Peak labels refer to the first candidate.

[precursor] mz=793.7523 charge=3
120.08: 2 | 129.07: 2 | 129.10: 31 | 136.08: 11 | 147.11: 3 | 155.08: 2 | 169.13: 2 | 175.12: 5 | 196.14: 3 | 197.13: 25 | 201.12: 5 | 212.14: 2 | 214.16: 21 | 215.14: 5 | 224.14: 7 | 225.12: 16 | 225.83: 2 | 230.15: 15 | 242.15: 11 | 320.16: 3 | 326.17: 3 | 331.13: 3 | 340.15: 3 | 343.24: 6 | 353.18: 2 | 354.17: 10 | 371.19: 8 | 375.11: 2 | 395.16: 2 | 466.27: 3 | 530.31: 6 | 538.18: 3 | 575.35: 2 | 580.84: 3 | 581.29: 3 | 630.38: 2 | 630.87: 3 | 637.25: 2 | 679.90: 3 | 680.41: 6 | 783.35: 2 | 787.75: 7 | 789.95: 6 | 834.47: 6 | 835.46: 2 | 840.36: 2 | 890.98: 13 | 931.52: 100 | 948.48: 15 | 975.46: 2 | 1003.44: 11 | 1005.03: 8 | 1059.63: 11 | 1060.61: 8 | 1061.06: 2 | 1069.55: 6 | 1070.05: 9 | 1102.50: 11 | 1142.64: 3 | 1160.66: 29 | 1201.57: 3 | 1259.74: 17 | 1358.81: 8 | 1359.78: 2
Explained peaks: y9 931.52, y11 1160.66, int(TL-H2O) 197.13, a2 214.16, y12 1259.74, b2-NH3 225.12, y18++ 948.48, int(TK) 230.15, y17++ 890.98, b10-H2O 1102.50, b2 242.15, Y immonium 136.08, b9-H2O 1003.44, y10 1059.63, b3-NH3 354.17, y20++ 13C 1070.05, b3 371.19, y19++ 1005.03, y13 1358.81, b2-H2O 224.14, precursor-H2O+++ 787.75, y15++ 789.95, y8 834.47, y20++ 1069.55, y10++ 530.31, y1 175.12, int(VT) 201.12, int(TL) 215.14, y11-H2O 1142.64, y11++ 580.84, y9++ 466.27, b11-H2O 1201.57, b5-H2O 581.29, int(GYV) 320.16, y13++ 679.90, b8-H2O 840.36, int(PG) 155.08, y20-NH3++ 1061.06, b7-H2O 783.35, b3-H2O 353.18, int(TK-H2O) 212.14, int(DSDG) 375.11, y5 575.35, y12++ 630.38
Best hit: QLELDSDGYVVTKPGTTLTSVR
Confidence: confident
Error: +0.9 ppm | Share of listed intensity explained: 83% | Bond coverage: 13 of 21 | Protein match: Thioredoxin reductase (A0A3Q7F5X6) | Taxon: Solanum lycopersicum | Observed mass: 2378.235 Da | Order not fixed by the main ion series: Q1-L2, S6-D7, G8-Y9, G15-T17, L18-V21

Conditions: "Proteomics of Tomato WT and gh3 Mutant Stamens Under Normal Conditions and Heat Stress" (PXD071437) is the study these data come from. The analysed material came from Solanum lycopersicum. Conditions of this sample: strain: Micro-Tom; material: stamens from 10 mm floral buds. Protein digestion was performed with trypsin. The instrument was Q Exactive.